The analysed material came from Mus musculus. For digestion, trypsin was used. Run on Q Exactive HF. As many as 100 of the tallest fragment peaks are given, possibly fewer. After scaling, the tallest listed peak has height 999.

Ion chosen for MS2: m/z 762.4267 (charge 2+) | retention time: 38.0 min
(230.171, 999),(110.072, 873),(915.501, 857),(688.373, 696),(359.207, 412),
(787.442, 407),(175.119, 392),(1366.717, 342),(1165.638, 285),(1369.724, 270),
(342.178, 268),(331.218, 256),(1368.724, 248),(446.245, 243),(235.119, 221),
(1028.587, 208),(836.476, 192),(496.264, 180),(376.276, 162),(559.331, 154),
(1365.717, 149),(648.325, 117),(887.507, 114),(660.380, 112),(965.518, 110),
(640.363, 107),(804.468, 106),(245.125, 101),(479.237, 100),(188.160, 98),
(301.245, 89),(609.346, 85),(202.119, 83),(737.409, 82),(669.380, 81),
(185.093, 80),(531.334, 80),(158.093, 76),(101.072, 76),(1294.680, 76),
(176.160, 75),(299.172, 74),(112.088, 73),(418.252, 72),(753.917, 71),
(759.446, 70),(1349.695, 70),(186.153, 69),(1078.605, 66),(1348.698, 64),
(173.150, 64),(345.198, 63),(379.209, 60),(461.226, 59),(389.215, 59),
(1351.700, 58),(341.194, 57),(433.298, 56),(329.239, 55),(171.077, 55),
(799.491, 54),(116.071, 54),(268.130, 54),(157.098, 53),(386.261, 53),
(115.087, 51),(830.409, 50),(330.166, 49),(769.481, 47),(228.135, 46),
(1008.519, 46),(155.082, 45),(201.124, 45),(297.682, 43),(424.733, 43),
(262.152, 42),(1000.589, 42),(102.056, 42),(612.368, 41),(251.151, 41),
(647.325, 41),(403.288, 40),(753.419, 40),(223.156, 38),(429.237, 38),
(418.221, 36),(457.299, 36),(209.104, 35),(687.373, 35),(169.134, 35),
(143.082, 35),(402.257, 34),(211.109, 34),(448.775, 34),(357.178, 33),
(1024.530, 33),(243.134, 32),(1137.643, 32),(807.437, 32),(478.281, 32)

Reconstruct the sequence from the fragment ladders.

The uncharged mass of the precursor at m/z 762.4267 (2+) is 1522.839 Da.

Reading the y ions from the C-terminus, with water plus a proton (19.018) as the start:
y1 175.119: +156.101 = R
y2 262.152: +87.033 = S
y4 496.264: +234.112 = tentatively A + Y, or F + S, or H + P, order unknown
y5 609.346: +113.082 = L/I
y6 737.409: +128.063 = Q
y7 836.476: +99.067 = V
y8 965.518: +129.042 = E
y9 1078.605: +113.087 = L/I
Going from the last y ion to the whole peptide (MH+): 445.24 = tentatively D + T, or E + S, after taking off the terminal +229.16, order unknown

In the b series, reading runs from the N-terminus and begins at a proton (1.007):
b2 446.245: +445.238 = tentatively D + T, or E + S, after taking off the terminal +229.16, order unknown
b3 559.331: +113.086 = L/I
b4 688.373: +129.042 = E
b5 787.442: +99.069 = V
b6 915.501: +128.059 = Q
b7 1028.587: +113.086 = L/I
b8 1165.638: +137.051 = H
Last b ion to MH+ minus water: 340.20 = residues left unassigned

b 1165.638 plus y 262.152 differs from the neutral mass plus two protons by 97.06 = P

What the steps support is [445.238 Da]LEVQLHPSR; they leave the rest open. L = Leu or Ile.

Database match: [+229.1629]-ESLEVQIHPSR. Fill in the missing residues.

The gap of 445.238 is [+229.1629]-ES, calculated 445.238.
Calculated mass 1522.831 Da; observed 1522.839 Da.

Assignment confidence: 99%
Peak assignments: 230.171 is intact tag; 110.072 is Imm-H; 915.501 is b6; 688.373 is b4; 787.442 is b5; 175.119 is y1; 1165.638 is b8; 342.178 is y3-NH3; 331.218 is a1; 446.245 is b2; 235.119 is int HP; 1028.587 is b7; 836.476 is y7; 496.264 is y4; 559.331 is b3; 887.507 is a6; 660.380 is a4; 965.518 is y8; 245.125 is y2-NH3; 479.237 is y4-NH3; 609.346 is y5; 737.409 is y6; 185.093 is int PS; 531.334 is a3; 158.093 is y1-NH3; 101.072 is Imm-Q; 112.088 is Imm-R-NH3; 418.252 is a2; 753.917 is precursor-NH3^2+; 759.446 is a5; 1078.605 is y9; 379.209 is int QIH; 341.194 is y3-H2O; 157.098 is int PS-CO; 330.166 is int SLE; 228.135 is int VQ; 201.124 is int SL; 262.152 is y2; 1000.589 is a7; 102.056 is Imm-E; 251.151 is int IH; 753.419 is precursor-H2O^2+; 223.156 is int IH-CO; 429.237 is int SLEV; 357.178 is int EVQ; 243.134 is int LE; 1137.643 is a8; 478.281 is int VQIH